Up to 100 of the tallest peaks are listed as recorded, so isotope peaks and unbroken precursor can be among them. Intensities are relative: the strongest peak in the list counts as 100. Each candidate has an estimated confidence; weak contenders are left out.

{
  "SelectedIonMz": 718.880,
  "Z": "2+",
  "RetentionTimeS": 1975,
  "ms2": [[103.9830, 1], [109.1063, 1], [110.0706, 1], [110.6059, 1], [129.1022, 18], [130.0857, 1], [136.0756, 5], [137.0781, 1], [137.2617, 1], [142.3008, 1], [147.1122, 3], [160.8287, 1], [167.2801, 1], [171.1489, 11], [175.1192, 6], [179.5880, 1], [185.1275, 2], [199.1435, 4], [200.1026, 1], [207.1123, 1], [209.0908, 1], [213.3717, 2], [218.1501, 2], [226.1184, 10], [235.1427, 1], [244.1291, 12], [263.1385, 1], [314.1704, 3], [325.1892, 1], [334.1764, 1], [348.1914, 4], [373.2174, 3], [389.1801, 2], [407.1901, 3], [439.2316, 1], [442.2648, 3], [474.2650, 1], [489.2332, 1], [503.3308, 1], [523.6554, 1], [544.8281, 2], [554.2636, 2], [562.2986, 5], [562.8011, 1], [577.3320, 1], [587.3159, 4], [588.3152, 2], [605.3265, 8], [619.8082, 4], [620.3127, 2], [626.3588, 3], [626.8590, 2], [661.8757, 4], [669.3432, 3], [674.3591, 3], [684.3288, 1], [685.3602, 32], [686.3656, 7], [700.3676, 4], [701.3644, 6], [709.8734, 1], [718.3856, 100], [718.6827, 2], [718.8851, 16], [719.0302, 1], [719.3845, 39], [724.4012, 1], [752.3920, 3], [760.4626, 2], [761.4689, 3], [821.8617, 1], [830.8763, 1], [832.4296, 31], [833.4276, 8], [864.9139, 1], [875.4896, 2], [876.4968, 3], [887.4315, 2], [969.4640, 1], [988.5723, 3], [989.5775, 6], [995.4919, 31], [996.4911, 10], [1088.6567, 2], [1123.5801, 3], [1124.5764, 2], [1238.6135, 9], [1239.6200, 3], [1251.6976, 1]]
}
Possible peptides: {"VVDKYFPNTPTR": "99%"}
Modifications: none; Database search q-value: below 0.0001; Neutral mass: 1435.745 Da; Residues the ladder does not order: P7-N8, P10-T11
Interpreted peaks: 175.1192: y1; 373.2174: y3; 474.2650: y4; 685.3602: y6; 832.4296: y7; 995.4919: y8; 1123.5801: y9; 562.2986: y9++; 1238.6135: y10; 619.8082: y10++; 669.3432: y11++; 199.1435: b2; 314.1704: b3; 442.2648: b4; 605.3265: b5; 752.3920: b6; 334.1764: y6-H2O++; 587.3159: b5-H2O; 171.1489: a2; 577.3320: a5; 724.4012: a6; 709.8734: precursor-H2O++; 244.1291: DK internal; 407.1901: DKY internal; 439.2316: KYF internal; 136.0756: imm Y; 137.0781: imm Y iso1; 562.8011: y9++ iso1; 588.3152: b5-H2O iso1; 620.3127: y10++ iso1; 686.3656: y6 iso1; 833.4276: y7 iso1; 996.4911: y8 iso1; 1124.5764: y9 iso1; 1239.6200: y10 iso1

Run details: Organism of origin: Maribacter sp. MAR_2009_72. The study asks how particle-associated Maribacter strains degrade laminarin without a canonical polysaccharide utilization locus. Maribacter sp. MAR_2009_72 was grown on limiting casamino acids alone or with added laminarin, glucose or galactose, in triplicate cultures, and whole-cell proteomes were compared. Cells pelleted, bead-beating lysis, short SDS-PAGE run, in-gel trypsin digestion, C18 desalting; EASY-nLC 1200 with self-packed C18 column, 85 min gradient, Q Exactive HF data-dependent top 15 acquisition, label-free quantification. Recorded for this sample: strain: MAR_2009_72 (DSM 29384); material: cells; medium: HaHa_100V with 0.3 g/L casamino acids; treatment: galactose; dose: 2 g/L; time: harvest at OD600 0.25. Protein digestion was performed with trypsin. Note that the data were acquired on Q Exactive HF with HCD fragmentation.